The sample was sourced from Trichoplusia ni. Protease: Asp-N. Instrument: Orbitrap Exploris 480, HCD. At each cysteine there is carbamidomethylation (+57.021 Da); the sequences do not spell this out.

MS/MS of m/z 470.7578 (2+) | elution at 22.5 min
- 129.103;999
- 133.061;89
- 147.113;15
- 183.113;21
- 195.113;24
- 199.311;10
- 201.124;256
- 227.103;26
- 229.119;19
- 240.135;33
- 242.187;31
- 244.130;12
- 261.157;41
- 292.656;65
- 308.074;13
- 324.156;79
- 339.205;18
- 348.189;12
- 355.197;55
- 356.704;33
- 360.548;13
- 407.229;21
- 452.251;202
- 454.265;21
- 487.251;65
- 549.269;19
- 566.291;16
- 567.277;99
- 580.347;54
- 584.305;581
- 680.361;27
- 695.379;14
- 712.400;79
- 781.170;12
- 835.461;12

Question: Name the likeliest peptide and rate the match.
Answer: DLKPPEKN
Certainty: 0.99

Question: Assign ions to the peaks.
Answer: y1+ = 133.061 | PP internal = 195.113 | a2+ = 201.124 | PE internal = 227.103 | b2+ = 229.119 | LK internal = 242.187 | y4++ = 244.130 | y2+ = 261.157 | y5++ = 292.656 | PPE internal = 324.156 | b3-H2O+ = 339.205 | y6-NH3++ = 348.189 | PEK internal = 355.197 | y6++ = 356.704 | KPPE internal = 452.251 | b4+ = 454.265 | y4+ = 487.251 | y5-H2O+ = 566.291 | y5-NH3+ = 567.277 | y5+ = 584.305 | b6+ = 680.361 | y6-NH3+ = 695.379 | y6+ = 712.400

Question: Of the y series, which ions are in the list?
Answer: y1, y2, y4, y5 and y6.